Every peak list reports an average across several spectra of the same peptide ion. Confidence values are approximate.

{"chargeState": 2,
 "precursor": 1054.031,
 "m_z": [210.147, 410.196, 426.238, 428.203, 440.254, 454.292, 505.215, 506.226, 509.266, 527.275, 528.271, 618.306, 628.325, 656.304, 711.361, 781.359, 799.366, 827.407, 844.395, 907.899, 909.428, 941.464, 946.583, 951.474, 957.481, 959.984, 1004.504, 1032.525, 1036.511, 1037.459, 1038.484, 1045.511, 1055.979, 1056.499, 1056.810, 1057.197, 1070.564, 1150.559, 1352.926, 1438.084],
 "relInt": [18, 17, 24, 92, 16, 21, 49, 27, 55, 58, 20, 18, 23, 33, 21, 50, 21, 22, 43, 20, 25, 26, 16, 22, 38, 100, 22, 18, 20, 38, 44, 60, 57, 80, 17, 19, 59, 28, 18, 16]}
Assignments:
- 505.22: y4
- 618.31: y5
- 781.36: y6
- 909.43: y7
- 1037.46: y8
- 1150.56: y9
- 959.98: y17^2+
- 428.20: b5
- 527.28: b6
- 628.33: b7
- 844.40: b9
- 957.48: b10
- 1070.56: b11
- 951.47: y17-NH3^2+
- 410.20: b5-H2O
- 509.27: b6-H2O
- 711.36: b8-H2O
- 1045.51: p-NH3^2+
- 506.23: y4 13C
- 528.27: b6 13C
Putative peptide: TSPAAVTTDLIQQYLDENK (near certain, 99%)
Elemental formula: C91H147N23O34; Explained intensity: 61%; Protein: GRF-interacting factor 1 (GIF1, A5HEH4); Organism: Zea mays; Order not fixed by the main ion series: T1-S2, P3-A5, T8-D9, D16-K19

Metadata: Organism of origin: Zea mays. Frag. method: CID.